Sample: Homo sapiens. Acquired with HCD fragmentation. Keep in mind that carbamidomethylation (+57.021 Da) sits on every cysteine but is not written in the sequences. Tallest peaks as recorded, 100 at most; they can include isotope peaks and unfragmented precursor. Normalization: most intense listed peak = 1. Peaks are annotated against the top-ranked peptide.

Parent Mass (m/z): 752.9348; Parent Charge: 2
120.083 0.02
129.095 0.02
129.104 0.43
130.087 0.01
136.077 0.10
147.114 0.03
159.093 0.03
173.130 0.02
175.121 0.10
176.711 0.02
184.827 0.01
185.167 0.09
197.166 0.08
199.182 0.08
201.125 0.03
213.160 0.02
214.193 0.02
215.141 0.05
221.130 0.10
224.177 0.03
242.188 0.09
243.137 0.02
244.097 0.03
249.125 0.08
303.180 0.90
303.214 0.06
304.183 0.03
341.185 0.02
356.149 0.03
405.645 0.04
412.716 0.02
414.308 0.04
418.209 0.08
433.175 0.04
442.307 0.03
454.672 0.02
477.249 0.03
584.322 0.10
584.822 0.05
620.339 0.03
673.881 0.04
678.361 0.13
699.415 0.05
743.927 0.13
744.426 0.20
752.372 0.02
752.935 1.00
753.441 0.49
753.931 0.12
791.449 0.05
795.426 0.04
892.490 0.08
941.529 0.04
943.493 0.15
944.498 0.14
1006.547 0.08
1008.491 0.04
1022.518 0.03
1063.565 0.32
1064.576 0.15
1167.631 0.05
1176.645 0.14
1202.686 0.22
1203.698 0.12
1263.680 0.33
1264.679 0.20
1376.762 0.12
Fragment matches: 175.12 is y1 +R | 303.18 is y2 +Q | 418.21 is y3 +D | 678.36 is y5 +FI | 791.45 is y6 +L | 892.49 is y7 +T | 1006.55 is y8 +N | 1063.57 is y9 +G | 1176.65 is y10 +I | 1263.68 is y11 +S | 1376.76 is y12 +L | 242.19 is b2 +KL | 442.31 is b4 +SI | 1202.69 is b11 | 224.18 is b2-H2O | 214.19 is a2 | 414.31 is a4 | 743.93 is p-H2O(2+) | 744.43 is p-NH3(2+) | 752.94 is p(2+) | 173.13 is internal LS-CO | 201.13 is internal LS | 215.14 is internal TL | 244.10 is internal DQ | 120.08 is Imm-F | 304.18 is y2+i | 753.44 is p(2+)+i | 1064.58 is y9+i | 1203.70 is b11+i | 1264.68 is y11+i
ID: KLSIGNTLFIDQR
Probability: 99%
Competing matches: -
PTMs: none; Theoretical neutral mass: 1503.8409 Da; Explained intensity: 70%; Bond coverage: 11 of 12; Protein: Serpin A12 (SERPINA12, Q8IW75); Location: 131-143; Measured neutral mass: 1503.855 Da